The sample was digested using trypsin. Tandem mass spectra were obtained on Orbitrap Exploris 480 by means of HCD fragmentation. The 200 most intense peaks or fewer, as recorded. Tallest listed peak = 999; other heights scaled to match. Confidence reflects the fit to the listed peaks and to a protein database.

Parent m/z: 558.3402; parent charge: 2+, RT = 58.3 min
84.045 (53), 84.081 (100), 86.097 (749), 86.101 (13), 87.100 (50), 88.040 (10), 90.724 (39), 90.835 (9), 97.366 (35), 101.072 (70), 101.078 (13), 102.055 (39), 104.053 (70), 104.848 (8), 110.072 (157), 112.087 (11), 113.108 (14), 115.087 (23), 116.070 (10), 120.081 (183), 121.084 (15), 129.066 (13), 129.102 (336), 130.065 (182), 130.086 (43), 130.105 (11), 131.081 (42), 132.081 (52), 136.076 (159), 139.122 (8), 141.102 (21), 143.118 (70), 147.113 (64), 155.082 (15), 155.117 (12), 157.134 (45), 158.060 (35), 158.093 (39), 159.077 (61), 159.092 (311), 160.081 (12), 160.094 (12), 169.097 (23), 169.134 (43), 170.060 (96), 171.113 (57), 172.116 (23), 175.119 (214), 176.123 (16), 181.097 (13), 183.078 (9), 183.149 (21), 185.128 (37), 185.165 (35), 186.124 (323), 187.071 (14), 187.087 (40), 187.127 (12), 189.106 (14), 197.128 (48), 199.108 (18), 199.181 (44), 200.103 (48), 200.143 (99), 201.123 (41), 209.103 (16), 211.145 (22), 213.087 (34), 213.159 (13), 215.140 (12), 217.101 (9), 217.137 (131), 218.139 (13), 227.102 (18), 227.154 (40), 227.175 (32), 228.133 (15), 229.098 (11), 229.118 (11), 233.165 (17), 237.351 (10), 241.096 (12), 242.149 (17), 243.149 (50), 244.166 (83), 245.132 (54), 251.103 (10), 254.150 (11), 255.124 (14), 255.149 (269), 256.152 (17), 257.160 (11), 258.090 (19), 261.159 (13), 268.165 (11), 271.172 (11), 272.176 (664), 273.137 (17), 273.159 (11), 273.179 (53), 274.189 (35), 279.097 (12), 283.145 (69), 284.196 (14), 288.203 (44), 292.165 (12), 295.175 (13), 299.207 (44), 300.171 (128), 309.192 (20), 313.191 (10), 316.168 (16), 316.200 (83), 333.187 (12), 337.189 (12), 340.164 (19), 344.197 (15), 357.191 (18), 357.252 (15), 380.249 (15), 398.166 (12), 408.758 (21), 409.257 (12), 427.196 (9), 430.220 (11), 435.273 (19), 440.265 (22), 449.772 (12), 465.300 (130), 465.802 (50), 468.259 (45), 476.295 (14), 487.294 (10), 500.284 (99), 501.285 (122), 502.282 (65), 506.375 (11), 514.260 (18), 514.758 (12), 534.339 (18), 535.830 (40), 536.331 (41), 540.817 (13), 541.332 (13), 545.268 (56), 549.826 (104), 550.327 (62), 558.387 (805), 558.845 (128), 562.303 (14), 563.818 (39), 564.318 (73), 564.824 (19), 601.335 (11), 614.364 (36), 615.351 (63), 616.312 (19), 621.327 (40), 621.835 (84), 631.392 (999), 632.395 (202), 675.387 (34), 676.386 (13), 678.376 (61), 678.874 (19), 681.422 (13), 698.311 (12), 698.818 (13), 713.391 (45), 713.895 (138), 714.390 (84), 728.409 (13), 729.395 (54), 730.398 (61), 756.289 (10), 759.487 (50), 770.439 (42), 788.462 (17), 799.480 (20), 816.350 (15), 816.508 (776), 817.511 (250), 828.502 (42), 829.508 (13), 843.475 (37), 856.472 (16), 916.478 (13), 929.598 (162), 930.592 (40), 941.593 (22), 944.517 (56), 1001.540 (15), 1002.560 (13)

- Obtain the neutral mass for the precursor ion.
  That works out to 1114.666 Da: (m/z − 1.00728) × 2.

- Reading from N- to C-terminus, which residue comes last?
  Arginine (R).

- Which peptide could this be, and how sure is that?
  WLGKPVFIR - 99%

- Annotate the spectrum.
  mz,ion
84.08,imm. K-NH3
86.10,imm. L/I
87.10,imm. L/I isotope
112.09,imm. R-NH3
120.08,imm. F
121.08,imm. F isotope
143.12,int(LG-CO)
158.09,y1-NH3
159.09,imm. W
160.09,imm. W isotope
169.13,int(PV-CO)
171.11,int(LG)
175.12,y1
176.12,y1 isotope
186.12,int(GK)
187.13,int(GK) isotope
197.13,int(PV)
233.17,int(FI-CO)
243.15,b4 2+
261.16,int(FI)
272.18,a2
273.18,a2 isotope
288.20,y2
299.21,int(LGK)
300.17,b2
316.20,y5 2+
344.20,int(PVF)
357.19,b3
380.25,y6 2+
408.76,y7 2+
409.26,y7 2+ isotope
435.27,y3
465.30,y8 2+
465.80,y8 2+ isotope
468.26,b4-NH3
534.34,y4
549.83,p-NH3 2+
550.33,p-NH3 2+ isotope
614.36,y5-NH3
631.39,y5
632.40,y5 isotope
759.49,y6
799.48,y7-NH3
816.51,y7
817.51,y7 isotope
929.60,y8

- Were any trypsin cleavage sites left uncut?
  Zero.

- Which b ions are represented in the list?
  b2, b3 and b4.